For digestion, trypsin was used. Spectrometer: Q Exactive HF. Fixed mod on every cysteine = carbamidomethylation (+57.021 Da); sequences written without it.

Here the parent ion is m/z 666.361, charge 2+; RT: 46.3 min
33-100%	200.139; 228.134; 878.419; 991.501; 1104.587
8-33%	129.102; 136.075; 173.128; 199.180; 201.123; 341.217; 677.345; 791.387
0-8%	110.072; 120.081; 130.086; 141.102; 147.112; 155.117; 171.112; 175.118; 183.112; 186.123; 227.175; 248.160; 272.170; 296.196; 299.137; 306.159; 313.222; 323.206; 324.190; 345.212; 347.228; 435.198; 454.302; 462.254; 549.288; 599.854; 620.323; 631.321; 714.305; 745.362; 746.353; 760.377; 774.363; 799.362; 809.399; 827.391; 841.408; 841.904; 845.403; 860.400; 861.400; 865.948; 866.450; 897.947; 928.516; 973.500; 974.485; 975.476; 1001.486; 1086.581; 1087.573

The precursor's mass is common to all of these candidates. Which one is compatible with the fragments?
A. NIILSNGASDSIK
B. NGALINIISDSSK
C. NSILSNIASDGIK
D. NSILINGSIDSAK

NIILSNGASDSIK, choice A. Looking at matched b and y ions, we get 13 for A, 1 for B, 1 for C and 4 for D.

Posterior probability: 0.99
Interpreted peaks: 129.102 is y1-H2O; 130.086 is y1-NH3; 147.112 is y1; 173.128 is internal-LS-CO; 183.112 is internal-LS-H2O; 199.180 is internal-II-CO; 200.139 is a2; 201.123 is internal-LS; 227.175 is internal-II; 228.134 is b2; 313.222 is a3; 323.206 is b3-H2O; 324.190 is b3-NH3; 341.217 is b3; 347.228 is y3; 454.302 is b4; 462.254 is y4; 549.288 is y5; 620.323 is y6; 677.345 is y7; 774.363 is y8-NH3; 791.387 is y8; 861.400 is y9-NH3; 878.419 is y9; 973.500 is y10-H2O; 974.485 is y10-NH3; 991.501 is y10; 1086.581 is y11-H2O; 1104.587 is y11